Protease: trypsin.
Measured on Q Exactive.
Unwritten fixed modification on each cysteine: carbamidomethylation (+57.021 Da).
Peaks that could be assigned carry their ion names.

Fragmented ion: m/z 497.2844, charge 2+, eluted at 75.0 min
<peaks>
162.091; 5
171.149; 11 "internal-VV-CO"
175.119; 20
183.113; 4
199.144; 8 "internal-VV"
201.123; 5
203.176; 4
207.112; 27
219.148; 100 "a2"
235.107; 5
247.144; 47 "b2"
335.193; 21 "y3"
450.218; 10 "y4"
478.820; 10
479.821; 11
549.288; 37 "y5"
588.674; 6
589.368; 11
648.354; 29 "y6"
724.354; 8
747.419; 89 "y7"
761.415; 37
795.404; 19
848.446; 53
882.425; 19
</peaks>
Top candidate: FVVVVDSTK, very high, 99%
PTMs: none; Chemical formula: C46H76N10O14; Theoretical neutral mass: 992.5542 Da; Intensity explained: 59%; Backbone bonds with an ion: 5 of 8; Precursor neutral mass: 992.554 Da; Stretches of unproven order: F1-V2, S7-K9